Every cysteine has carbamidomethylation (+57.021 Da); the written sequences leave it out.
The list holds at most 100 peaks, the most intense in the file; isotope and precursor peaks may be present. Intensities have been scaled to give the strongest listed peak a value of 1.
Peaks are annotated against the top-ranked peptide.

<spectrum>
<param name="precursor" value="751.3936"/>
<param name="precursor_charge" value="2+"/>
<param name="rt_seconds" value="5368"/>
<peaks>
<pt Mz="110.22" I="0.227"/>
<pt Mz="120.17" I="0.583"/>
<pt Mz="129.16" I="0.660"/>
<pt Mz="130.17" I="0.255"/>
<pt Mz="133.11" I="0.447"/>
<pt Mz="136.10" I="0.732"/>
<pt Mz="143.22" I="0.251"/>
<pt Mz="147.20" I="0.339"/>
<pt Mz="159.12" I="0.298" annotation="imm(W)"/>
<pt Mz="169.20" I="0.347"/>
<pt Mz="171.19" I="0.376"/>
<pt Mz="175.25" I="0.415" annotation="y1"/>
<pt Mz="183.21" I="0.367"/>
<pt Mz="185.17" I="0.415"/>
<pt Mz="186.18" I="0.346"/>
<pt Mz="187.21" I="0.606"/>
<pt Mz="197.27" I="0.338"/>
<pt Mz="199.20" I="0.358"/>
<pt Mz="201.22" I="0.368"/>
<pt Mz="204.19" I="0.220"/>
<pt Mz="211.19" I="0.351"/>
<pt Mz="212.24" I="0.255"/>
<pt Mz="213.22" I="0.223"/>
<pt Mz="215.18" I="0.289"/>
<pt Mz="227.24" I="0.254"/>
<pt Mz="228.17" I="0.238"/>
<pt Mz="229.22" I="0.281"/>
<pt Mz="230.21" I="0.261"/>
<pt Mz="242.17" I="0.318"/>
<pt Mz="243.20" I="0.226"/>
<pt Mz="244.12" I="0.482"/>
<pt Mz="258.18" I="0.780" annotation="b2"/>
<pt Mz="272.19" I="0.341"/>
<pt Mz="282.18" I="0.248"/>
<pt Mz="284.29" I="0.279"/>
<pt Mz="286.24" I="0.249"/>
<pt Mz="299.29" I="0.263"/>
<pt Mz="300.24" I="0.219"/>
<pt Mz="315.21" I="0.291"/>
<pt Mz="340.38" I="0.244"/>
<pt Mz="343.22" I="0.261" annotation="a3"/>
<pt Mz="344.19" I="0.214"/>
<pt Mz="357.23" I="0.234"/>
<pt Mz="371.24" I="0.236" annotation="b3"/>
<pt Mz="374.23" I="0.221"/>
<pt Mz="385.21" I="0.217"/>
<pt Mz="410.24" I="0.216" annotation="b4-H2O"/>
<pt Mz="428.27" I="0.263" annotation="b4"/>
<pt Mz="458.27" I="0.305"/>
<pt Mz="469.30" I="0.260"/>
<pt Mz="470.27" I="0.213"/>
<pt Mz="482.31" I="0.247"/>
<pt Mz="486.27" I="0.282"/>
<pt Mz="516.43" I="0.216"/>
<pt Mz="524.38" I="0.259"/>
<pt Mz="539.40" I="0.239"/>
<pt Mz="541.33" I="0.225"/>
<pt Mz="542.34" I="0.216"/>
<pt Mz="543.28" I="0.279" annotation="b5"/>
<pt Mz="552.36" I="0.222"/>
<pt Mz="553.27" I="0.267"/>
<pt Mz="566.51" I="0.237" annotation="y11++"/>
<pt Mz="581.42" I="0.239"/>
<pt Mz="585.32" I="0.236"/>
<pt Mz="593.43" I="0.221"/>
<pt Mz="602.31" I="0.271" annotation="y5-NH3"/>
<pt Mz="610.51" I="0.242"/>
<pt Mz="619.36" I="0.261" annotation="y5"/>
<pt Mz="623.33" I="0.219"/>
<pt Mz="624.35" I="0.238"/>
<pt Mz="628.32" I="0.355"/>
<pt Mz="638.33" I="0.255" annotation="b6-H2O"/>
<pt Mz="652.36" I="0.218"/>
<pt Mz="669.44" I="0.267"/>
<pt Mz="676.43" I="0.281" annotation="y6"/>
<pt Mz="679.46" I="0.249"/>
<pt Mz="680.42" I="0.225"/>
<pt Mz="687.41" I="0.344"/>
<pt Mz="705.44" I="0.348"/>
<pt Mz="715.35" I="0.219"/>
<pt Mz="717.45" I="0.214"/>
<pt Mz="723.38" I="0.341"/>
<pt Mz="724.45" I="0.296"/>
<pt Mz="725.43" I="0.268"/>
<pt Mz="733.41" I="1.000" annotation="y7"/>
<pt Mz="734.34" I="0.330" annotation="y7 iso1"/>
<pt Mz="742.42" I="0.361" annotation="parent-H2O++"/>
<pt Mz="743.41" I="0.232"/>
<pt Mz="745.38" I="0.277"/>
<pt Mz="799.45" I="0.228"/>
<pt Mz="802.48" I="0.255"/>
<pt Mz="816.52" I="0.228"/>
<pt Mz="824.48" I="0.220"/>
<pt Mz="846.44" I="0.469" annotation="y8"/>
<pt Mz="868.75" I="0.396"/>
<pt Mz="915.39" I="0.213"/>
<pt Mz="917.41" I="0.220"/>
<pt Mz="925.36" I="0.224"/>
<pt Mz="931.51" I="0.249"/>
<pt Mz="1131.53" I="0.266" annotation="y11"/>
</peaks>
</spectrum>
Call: AWIGDLLGGPLM(ox)SR
Match probability: 99%
Elemental formula: C67H108N18O19S
Precursor mass error: -2.2 ppm
Share of listed intensity explained: 21%
Bond coverage: 9 of 13
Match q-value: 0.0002
Observed mass: 1500.773 Da
Residues whose order the peaks leave open: A1-W2, P10-S13

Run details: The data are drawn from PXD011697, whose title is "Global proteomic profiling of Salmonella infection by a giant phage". Origin (species): Salmonella phage SPN3US. Experimental condition: material: cells; medium: M9CA medium with glucose. Cleaved with trypsin. Instrument of acquisition: Orbitrap Fusion Lumos. Fragments were measured at unit resolution, so match them within 0.5 m/z.